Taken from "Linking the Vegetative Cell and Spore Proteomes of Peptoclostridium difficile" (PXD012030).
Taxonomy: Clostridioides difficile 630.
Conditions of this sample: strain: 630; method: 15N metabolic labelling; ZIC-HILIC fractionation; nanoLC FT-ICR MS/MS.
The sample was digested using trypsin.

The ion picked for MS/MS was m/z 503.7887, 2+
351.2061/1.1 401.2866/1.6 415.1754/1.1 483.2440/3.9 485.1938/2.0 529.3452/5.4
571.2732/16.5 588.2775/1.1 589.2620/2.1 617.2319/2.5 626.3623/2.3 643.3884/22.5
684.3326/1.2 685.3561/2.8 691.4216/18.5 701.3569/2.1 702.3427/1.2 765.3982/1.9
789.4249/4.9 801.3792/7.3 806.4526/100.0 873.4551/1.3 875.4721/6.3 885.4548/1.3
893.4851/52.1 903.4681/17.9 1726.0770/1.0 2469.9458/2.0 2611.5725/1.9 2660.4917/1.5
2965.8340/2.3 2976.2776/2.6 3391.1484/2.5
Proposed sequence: LSYNQILR [0.99]
Mods: none | Residues the ladder does not order: I6-R8
Fragment matches: 401.2866 -> y3, 529.3452 -> y4, 588.2775 -> b5-H2O, 589.2620 -> b5-NH3, 626.3623 -> y5-NH3, 643.3884 -> y5, 701.3569 -> b6-H2O, 702.3427 -> b6-NH3, 789.4249 -> y6-NH3, 806.4526 -> y6, 875.4721 -> y7-H2O, 893.4851 -> y7